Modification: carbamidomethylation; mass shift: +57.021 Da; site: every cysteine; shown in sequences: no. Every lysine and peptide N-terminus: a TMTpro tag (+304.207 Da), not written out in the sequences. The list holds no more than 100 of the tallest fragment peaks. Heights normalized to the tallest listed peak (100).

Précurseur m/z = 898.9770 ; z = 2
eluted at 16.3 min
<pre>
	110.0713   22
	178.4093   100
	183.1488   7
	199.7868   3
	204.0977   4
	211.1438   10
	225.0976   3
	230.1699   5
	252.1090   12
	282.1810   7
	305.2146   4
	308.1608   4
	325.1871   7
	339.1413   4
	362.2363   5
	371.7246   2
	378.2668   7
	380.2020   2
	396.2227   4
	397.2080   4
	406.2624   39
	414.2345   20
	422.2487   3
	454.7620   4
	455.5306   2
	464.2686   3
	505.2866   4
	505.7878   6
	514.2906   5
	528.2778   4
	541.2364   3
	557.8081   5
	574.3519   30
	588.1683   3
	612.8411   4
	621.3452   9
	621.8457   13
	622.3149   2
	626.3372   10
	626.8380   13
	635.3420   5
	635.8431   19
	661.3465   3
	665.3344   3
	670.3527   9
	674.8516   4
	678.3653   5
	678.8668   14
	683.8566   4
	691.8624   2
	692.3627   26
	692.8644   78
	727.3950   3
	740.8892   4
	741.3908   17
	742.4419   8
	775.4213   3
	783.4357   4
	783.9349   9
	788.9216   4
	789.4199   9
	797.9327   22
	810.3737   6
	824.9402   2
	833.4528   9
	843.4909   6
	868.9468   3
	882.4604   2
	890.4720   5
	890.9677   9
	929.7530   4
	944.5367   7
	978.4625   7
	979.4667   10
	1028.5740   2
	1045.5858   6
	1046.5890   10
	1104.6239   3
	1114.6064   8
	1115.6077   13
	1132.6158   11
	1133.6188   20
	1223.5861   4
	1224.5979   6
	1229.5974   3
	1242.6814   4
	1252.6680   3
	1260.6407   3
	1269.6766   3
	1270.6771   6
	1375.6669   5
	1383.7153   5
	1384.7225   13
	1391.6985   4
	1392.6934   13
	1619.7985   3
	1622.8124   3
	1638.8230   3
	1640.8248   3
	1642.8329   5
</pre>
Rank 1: TPAPATTTSHNPLAN (firm, 99%)
Mods: only the fixed ones
Theoretical neutral mass: 1795.9389 Da
Precursor error: +0.3 ppm
Explained intensity: 32%
Bond coverage: 11 of 14
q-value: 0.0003
Species: Homo sapiens
Termini: one end was not made by the enzyme
Fragment ions: immonium H = 110.0713 | y2 = 204.0977 | internal PLA = 282.1810 | cleaved tag = 305.2146 | internal NPL = 325.1871 | internal SHN = 339.1413 | a1 = 378.2668 | y4-H2O = 396.2227 | y4-NH3 = 397.2080 | b1 = 406.2624 | y4 = 414.2345 | y5 = 528.2778 | b3 = 574.3519 | b10-H2O++ = 626.3372 | b10-H2O++ M+1 = 626.8380 | b10++ = 635.3420 | y6 = 665.3344 | b11++ = 692.3627 | b12++ = 740.8892 | b5 = 742.4419 | b13-NH3++ = 788.9216 | b6 = 843.4909 | b7 = 944.5367 | b8 = 1045.5858 | a9 = 1104.6239 | b9-H2O = 1114.6064 | b9 = 1132.6158 | b10 = 1269.6766 | b11 = 1383.7153 | y14 = 1391.6985

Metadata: The material is from Homo sapiens. The study asks whether O-acetyl-ADP-ribose, a byproduct of sirtuin deacetylation, and related metabolites bind proteins. HCT116 cell lysates were treated with water or each metabolite, heated over a temperature gradient, and the soluble proteome was quantified in one TMTpro multiplex using a proteome integral solubility (PISA) assay. The runs are basic reversed-phase fractions of that single multiplex. Experimental condition: strain: HCT116; material: cell lysate; extract: soluble fraction after 48-58 °C heat gradient; multiplexed treatments: water control, O-acetyl-ADP-ribose, ADP-ribose, nicotinamide, NAD, AMP (1 mM each). The proteins underwent trypsin digestion. Note that the data were acquired on Orbitrap Fusion Lumos with HCD fragmentation.